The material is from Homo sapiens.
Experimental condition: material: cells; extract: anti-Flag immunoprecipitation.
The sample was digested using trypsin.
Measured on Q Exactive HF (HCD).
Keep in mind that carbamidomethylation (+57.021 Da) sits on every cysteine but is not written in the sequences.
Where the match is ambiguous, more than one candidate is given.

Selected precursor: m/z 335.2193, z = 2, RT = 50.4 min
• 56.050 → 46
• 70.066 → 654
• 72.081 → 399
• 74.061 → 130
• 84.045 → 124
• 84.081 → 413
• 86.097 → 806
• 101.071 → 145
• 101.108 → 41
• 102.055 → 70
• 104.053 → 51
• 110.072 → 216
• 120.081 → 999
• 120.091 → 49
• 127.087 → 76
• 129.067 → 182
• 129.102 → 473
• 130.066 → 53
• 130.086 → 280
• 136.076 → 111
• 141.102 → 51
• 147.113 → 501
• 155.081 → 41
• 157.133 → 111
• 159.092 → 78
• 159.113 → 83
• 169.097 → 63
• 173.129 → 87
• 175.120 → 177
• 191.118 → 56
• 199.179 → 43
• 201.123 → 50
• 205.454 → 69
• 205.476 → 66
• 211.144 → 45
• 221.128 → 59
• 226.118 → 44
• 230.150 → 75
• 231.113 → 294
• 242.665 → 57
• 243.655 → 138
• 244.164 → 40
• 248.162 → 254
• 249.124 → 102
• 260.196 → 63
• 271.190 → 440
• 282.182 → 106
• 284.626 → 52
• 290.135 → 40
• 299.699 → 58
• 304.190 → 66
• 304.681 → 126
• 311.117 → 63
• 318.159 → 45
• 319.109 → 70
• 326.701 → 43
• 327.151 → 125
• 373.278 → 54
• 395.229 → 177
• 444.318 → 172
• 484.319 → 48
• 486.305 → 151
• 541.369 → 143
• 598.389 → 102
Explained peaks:
- 147.113: y1 +K
- 260.196: y2 +L
- 373.278: y3 +L
- 444.318: y4 +A
- 541.369: y5 +P
- 271.190: y5++
- 598.389: y6 +G
- 299.699: y6++
- 129.067: b2 +AG
- 226.118: b3 +P
- 129.102: y1-H2O
- 130.086: y1-NH3
- 101.071: a2
- 326.701: parent-NH3++
- 282.182: internal PAL
- 70.066: P immonium
- 84.081: K-NH3 immonium
- 86.097: L/I immonium
- 101.108: K immonium
ID: AGPALLK
Reliability: 99%
PTMs: none
Calculated monoisotopic mass: 668.4221 Da
Organism: Homo sapiens
Order not fixed by the main ion series: none